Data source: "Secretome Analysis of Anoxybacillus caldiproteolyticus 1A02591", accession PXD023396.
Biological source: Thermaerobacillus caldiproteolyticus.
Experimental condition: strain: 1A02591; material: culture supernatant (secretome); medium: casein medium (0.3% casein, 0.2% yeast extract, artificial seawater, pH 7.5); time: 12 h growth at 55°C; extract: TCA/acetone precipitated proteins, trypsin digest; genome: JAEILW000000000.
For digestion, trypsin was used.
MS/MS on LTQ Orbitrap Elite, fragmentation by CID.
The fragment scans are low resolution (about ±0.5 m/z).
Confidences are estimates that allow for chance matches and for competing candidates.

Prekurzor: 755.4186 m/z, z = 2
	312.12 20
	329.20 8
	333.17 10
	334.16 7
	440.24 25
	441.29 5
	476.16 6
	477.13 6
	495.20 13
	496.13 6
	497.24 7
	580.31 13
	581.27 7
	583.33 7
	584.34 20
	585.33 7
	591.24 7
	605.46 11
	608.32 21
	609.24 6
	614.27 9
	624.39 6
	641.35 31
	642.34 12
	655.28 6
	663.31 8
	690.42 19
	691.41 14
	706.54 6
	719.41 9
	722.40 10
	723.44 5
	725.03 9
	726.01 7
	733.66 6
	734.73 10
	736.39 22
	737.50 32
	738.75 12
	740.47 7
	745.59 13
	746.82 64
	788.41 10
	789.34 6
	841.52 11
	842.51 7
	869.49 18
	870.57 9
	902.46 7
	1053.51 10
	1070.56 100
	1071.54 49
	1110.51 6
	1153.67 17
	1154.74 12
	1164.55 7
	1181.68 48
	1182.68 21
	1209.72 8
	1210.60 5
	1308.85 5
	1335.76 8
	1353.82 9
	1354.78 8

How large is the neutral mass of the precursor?
1508.823 Da = 2 × (m/z − 1.00728).

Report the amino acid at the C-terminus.
Residue: arginine (R).

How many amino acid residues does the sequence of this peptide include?
Residue count: 15.

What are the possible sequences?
{"ALVRPANFPSGAPGR": "secure"}

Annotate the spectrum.
1070.56 is y11, 746.82 is precursor-H2O++, 1071.54 is y11 13C, 1181.68 is b12, 641.35 is y7, 440.24 is b4, 1182.68 is b12 13C, 608.32 is b6, 312.12 is y3-NH3 or y7-H2O++, 869.49 is b8, 1153.67 is a12, 580.31 is a6, 642.34 is y7 13C, 841.52 is a8, 1053.51 is b10 or y11-NH3, 788.41 is y8, 722.40 is b7, 614.27 is y12++, 870.57 is b8 13C, 663.31 is y13++, 1335.76 is b14, 329.20 is y3, 902.46 is y9, 1164.55 is b12-NH3, 1110.51 is b11, 624.39 is y7-NH3, 609.24 is b6 13C, 789.34 is y8 13C, 723.44 is b7 13C, 441.29 is b4 13C